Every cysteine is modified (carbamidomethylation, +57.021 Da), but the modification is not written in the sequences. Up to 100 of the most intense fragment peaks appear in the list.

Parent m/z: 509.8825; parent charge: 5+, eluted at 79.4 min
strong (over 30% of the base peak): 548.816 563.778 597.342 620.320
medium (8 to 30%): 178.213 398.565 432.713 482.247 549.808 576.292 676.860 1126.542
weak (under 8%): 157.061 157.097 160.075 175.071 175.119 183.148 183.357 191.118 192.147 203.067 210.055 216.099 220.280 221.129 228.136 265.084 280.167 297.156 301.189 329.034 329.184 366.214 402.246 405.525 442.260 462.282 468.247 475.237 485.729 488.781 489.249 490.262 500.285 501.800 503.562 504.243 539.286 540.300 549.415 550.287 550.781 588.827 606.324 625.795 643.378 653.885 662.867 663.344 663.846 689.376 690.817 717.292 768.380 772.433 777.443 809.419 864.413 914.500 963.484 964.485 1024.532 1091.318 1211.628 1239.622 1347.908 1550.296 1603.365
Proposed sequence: GVAMHRPDVYLLPPAREQLNLR
Reliability: 99%
PTMs: none
Formula: C113H185N35O30S
Precursor error: +0.5 ppm
Measured neutral mass: 2544.376 Da
Fragment matches:
  175.119 y_1
  402.246 y_3
  643.378 y_5
  772.433 y_6
  500.285 y_8^2+
  548.816 y_9^2+
  366.214 y_9^3+
  597.342 y_10^2+
  398.565 y_10^3+
  653.885 y_11^2+
  157.097 b_2
  228.136 b_3
  864.413 b_8
  432.713 b_8^2+
  963.484 b_9
  482.247 b_9^2+
  1126.542 b_10
  563.778 b_10^2+
  1239.622 b_11
  620.320 b_11^2+
  676.860 b_12^2+
  540.300 y_9-17^2+
  588.827 y_10-17^2+
  964.485 b_9 isotope

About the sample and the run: Species of origin: Macaca mulatta. The sample: material: depleted plasma; health: cortical injury of primary motor cortex; time: 14 days after injury (before second infusion). Proteins were subjected to digestion with trypsin. Spectra were acquired by HCD fragmentation; the instrument was Orbitrap Fusion Lumos.